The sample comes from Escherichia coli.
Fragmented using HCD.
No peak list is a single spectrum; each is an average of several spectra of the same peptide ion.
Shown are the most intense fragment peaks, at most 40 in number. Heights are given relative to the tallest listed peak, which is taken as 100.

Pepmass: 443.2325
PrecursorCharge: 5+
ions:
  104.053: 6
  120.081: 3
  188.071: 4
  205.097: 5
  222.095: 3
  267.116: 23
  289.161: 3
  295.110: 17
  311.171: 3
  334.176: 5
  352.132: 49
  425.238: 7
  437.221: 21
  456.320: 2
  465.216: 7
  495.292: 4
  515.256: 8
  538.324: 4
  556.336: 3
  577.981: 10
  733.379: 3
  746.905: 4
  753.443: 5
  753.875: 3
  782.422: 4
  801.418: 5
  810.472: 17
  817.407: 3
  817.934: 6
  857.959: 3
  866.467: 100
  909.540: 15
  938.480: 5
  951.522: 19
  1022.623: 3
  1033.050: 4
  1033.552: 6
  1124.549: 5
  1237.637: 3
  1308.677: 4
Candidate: M(+15.99)YGLPAAAIAIWHSAKPENR
Confidence in the match: 98%
Formula: C100H154N28O27S; Theoretical neutral mass: 2211.1259 Da; Matched intensity: 51%
Fragment annotation:
866.467  y16^2
951.522  y18^2
577.981  y16^3
515.256  y4
104.053  imm(M)
1033.552  y19^2 iso1
817.934  y15^2
1124.549  y9
938.480  y8
334.176  internal YGL
801.418  y7
782.422  y14^2
495.292  internal PAAAIA
1033.050  y19^2
746.905  y13^2
1308.677  y11
311.171  internal PAAA
289.161  y2
857.959  y16-NH3^2
1237.637  y10